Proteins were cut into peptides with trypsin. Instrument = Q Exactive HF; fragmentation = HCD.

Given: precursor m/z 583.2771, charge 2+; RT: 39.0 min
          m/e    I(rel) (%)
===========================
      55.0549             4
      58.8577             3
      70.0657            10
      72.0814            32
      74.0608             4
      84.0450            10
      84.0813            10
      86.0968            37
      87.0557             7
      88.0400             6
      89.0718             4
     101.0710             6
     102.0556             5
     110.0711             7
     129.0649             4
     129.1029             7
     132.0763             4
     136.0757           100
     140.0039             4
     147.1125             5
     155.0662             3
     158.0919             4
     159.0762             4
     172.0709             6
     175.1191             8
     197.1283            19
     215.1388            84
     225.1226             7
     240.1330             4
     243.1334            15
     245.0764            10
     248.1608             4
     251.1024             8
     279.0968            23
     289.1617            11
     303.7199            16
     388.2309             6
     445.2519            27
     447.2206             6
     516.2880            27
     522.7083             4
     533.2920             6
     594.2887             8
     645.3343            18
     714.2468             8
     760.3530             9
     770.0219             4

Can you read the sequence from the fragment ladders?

The uncharged mass of the precursor at m/z 583.2771 (2+) is 1164.540 Da.

y ladder as read from the C-terminus, with water plus a proton (19.018) as the base:
y1 175.1191: +156.1013 = R
y2 289.1617: +114.0426 = N
y3 388.2309: +99.0692 = V
y4 445.2519: +57.0210 = G
y5 516.2880: +71.0361 = A
y6 645.3343: +129.0463 = E
y7 760.3530: +115.0187 = D
Going from the last y ion to the whole peptide (MH+): 405.19 = an unread stretch

So far the sequence reads <405.19>DEAGVNR, with masses in place of the unread parts.

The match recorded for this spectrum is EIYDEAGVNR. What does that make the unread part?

405.19 Da is EIY, whose residues add up to 405.190.
The whole peptide comes to 1164.541 Da, against 1164.540 measured.

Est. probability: 0.99
Assignments:
* 175.1191 = y1
* 289.1617 = y2
* 388.2309 = y3
* 445.2519 = y4
* 516.2880 = y5
* 645.3343 = y6
* 760.3530 = y7
* 243.1334 = b2
* 158.0919 = y1-NH3
* 225.1226 = b2-H2O
* 102.0556 = a1
* 215.1388 = a2
* 101.0710 = int(AG-CO)
* 129.0649 = int(AG)
* 245.0764 = int(DE)
* 251.1024 = int(YD-CO)
* 279.0968 = int(YD)
* 72.0814 = V immonium
* 84.0450 = E-H2O immonium
* 86.0968 = L/I immonium
* 87.0557 = N immonium
* 88.0400 = D immonium
* 136.0757 = Y immonium